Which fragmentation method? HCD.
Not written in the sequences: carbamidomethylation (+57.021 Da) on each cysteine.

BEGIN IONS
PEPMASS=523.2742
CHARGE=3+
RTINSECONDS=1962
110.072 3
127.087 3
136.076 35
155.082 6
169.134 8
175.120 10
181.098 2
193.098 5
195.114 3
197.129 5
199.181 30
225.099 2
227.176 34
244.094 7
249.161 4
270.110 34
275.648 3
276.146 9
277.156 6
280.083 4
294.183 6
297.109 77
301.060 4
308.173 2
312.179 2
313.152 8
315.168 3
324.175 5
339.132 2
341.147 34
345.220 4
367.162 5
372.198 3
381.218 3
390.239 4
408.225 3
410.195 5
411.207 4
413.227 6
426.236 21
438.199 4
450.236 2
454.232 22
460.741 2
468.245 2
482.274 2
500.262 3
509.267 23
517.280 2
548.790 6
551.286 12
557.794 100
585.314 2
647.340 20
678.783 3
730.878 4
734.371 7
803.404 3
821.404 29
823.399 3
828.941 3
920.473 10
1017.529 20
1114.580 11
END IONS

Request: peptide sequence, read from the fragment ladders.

Neutral precursor mass: 1566.801 Da, from m/z 523.2742 at charge 3+.

The y series is read from the C-terminus and starts from water plus a proton (19.018):
y1 175.120: +156.102 = R
y2 312.179: +137.059 = H
y3 413.227: +101.048 = T
y5 647.340: +234.113 = maybe A + Y, or F + S, or H + P; order not shown
y6 734.371: +87.031 = S
y7 821.404: +87.033 = S
y8 920.473: +99.069 = V
y9 1017.529: +97.056 = P
y10 1114.580: +97.051 = P
Difference between MH+ and the last y ion: 453.23 = a gap, left open

b ions in order from the N-terminus, measured from a proton (1.007):
b2 155.082: +154.075 = maybe G + P; order not shown
b3 270.110: +115.028 = D
b4 341.147: +71.037 = A
b5 454.232: +113.085 = L/I
b6 551.286: +97.054 = P

Sequence with mass gaps: <gap 154.075>DALPPVSS<gap 234.113>THR. Each L may be isoleucine.

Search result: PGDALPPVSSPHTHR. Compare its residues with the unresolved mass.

- PG: calculated 154.074, observed 154.075
- PH: calculated 234.112, observed 234.113
The peptide's calculated mass is 1566.790 Da.

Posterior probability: 99%
Annotated peaks: 557.794 = y10++, 341.147 = b4, 270.110 = b3, 821.404 = y7, 509.267 = y9++, 454.232 = b5, 426.236 = a5, 1017.529 = y9, 647.340 = y5, 551.286 = b6, 1114.580 = y10, 175.120 = y1, 920.473 = y8, 169.134 = internal PV-CO, 313.152 = a4, 244.094 = internal GDA, 734.371 = y6, 548.790 = y10-H2O++, 155.082 = b2, 413.227 = y3, 294.183 = internal PPV, 324.175 = y5++, 197.129 = internal PV, 411.207 = y7++, 110.072 = immonium H, 127.087 = a2, 500.262 = y9-H2O++, 195.114 = internal PP, 381.218 = internal PPVS, 275.648 = y4++, 315.168 = y5-H2O++, 468.245 = internal PPVSS, 460.741 = y8++, 312.179 = y2